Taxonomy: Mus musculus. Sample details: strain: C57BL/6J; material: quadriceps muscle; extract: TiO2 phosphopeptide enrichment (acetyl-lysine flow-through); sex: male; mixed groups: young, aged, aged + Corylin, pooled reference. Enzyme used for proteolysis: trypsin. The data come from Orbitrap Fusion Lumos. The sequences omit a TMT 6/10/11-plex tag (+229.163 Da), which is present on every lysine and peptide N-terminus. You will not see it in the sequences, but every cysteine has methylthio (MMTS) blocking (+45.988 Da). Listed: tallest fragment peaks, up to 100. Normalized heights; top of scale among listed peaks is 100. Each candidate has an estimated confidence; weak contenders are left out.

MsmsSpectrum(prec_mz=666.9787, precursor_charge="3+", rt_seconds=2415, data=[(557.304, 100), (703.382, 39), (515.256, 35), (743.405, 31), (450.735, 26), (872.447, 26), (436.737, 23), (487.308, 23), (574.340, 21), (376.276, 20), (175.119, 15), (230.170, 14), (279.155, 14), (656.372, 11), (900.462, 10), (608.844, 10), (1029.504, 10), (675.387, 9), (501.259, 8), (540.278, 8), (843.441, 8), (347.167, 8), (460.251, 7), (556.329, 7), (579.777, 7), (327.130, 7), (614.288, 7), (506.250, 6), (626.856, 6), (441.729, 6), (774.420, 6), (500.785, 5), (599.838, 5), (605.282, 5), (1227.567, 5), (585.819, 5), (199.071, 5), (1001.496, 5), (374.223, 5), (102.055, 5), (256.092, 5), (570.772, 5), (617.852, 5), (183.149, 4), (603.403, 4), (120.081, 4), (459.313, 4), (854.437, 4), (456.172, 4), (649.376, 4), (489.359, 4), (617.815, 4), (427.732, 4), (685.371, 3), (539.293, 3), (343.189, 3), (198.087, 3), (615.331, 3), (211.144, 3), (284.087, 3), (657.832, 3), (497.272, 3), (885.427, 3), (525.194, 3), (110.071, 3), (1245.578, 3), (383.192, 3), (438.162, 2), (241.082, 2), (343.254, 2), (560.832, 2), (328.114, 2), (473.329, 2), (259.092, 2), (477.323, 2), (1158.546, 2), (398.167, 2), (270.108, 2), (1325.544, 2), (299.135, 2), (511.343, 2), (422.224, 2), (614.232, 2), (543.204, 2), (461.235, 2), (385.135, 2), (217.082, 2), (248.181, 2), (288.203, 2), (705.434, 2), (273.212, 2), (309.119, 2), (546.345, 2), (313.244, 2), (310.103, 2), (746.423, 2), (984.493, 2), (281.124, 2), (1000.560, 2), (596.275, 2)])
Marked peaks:
- y1, 175.119
- y3, 347.167
- y4, 460.251
- y5, 557.304
- y5^2+, 279.155
- y6, 656.372
- y7, 743.405
- y8, 872.447
- y9, 1001.496
- b2, 374.223
- b3, 487.308
- b4, 574.340
- b5, 703.382
- b6, 774.420
- y5-H2O, 539.293
- y5-NH3, 540.278
- y8-H2O, 854.437
- b4-H2O, 556.329
- b5-H2O, 685.371
- b7-H3PO4, 843.441
- b8-H3PO4, 900.462
- b9-H3PO4, 1029.504
- b10-H3PO4, 1158.546
- b11-H3PO4, 1245.578
- b11-H2O, 1325.544
- a3, 459.313
- a4, 546.345
- a5, 675.387
- a6, 746.423
- int(PL-CO), 183.149
- int(SE-H2O), 199.071
- int(PL), 211.144
- int(SE), 217.082
- int(EE-H2O), 241.082
- int(EE), 259.092
- int(PLGD), 383.192
- immonium E, 102.055
- whole tag, 230.170
Ranking:
  GSISEAS[+79.9663]GEESVPLGDR (secure, 99%)
Molecular formula: C76[13C]4H133N21[15N]O35P; Precursor error: -0.2 ppm; Bond coverage: 13 of 16; Organism: Mus musculus; Termini: one end was not made by the enzyme